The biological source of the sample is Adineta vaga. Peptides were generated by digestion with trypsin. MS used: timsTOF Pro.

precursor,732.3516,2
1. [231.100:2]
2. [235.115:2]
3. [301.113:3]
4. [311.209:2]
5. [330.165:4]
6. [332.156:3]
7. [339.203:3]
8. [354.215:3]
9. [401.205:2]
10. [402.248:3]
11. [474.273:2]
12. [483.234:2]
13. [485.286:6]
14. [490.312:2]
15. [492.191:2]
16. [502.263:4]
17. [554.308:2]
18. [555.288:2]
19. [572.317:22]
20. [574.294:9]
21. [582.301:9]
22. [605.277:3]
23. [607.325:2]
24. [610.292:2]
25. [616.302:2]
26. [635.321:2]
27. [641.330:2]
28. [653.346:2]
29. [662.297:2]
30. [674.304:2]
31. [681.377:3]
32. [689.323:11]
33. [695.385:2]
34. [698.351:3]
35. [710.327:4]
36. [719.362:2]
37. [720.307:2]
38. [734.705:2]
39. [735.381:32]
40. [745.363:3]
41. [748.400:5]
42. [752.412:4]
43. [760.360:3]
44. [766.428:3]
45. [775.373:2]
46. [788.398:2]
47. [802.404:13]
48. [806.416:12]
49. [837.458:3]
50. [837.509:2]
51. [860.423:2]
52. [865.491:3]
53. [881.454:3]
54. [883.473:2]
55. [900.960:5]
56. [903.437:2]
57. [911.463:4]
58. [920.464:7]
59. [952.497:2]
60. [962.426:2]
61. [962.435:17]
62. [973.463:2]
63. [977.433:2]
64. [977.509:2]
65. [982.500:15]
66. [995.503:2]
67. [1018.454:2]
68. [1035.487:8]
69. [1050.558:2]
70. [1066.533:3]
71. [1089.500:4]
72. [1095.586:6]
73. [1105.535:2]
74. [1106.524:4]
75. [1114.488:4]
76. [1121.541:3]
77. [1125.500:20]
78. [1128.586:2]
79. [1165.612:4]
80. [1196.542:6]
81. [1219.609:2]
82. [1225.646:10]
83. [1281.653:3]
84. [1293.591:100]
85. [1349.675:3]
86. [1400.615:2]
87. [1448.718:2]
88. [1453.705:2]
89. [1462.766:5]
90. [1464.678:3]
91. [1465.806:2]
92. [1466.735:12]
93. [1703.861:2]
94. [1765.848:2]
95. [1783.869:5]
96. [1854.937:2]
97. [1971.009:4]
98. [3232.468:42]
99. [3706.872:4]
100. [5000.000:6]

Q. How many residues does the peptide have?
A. 13 residues in total.

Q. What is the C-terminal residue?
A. R, that is, arginine.

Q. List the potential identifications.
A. GLPAYC(cam)LDGDNIR
Conf.: 0.99
Alternatives: none in contention

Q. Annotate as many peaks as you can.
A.
y11 1293.591
y9 1125.500
y8 962.435
y7 802.404
y6 689.323
y5 574.294
y10 1196.542
b5 502.263
b4 339.203
y3 402.248
internal-PAYC(cam)L 605.277
a5 474.273
internal-PAYC(cam) 492.191
internal-PAYC(cam)LD 720.307
a4 311.209
b7 775.373
b6 662.297

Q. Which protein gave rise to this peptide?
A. Adenylyl-sulfate kinase (EDS130_LOCUS10587, A0A814ANQ2, Adineta ricciae), residues 214 to 226; the same sequence is also encoded elsewhere (other genes: 16).